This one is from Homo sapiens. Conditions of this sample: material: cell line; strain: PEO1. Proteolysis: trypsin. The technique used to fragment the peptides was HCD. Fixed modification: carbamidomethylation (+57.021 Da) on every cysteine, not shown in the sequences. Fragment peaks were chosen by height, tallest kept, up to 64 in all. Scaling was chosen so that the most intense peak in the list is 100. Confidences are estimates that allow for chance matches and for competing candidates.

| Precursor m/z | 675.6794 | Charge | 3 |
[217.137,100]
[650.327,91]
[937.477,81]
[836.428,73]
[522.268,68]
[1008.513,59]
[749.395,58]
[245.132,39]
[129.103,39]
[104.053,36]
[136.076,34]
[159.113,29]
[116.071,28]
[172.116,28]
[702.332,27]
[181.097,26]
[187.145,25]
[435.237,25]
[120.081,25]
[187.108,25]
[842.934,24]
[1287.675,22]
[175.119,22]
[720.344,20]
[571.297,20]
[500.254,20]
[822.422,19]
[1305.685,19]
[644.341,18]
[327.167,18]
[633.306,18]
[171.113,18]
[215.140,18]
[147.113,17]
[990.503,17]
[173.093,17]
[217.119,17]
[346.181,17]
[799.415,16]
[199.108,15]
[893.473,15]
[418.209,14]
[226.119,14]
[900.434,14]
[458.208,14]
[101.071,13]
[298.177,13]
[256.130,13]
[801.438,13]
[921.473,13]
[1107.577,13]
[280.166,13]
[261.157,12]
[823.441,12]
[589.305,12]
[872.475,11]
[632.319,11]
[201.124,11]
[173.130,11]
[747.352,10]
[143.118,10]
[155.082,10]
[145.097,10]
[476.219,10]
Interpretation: MLTATAMPTVATSVQSPYR (very strong, 99%)
Modifications: none
Formula: C87H145N23O28S2
Calculated mass: 2024.0071 Da
Precursor mass error: +4.6 ppm
Intensity explained: 77%
Bond coverage: 13 of 18
Protein: Ubiquitin carboxyl-terminal hydrolase 24 (USP24, Q9UPU5)
Protein positions: 899-917
Protein's organism: Homo sapiens
Order taken from the database: M1-L2, A4-A6, P8-T9, P17-Y18
Peak assignments:
Imm-Q	101.071
Imm-M	104.053
Imm-Y	136.076
VA-CO internal	143.118
TA-CO internal	145.097
TA-H2O internal	155.082
SV-CO internal	159.113
VA internal	171.113
TA internal	173.093
TV-CO internal	173.130
y1	175.119
PT-H2O internal	181.097
SV internal	187.108
LT-CO internal	187.145
PT internal	199.108
TV internal	201.124
LT internal	215.140
a2	217.137
b2	245.132
PTV-H2O internal	280.166
PTV internal	298.177
b3	346.181
y3-NH3	418.209
y3	435.237
b5-H2O	500.254
y4	522.268
b6-H2O	571.297
b6	589.305
y5-H2O	632.319
y5-NH3	633.306
y12-H2O^2	644.341
y5	650.327
b7-H2O	702.332
b7	720.344
y6	749.395
y7	836.428
b9-H2O	900.434
y8	937.477
y9-H2O	990.503
y9	1008.513
y10	1107.577
y12-H2O	1287.675
y12	1305.685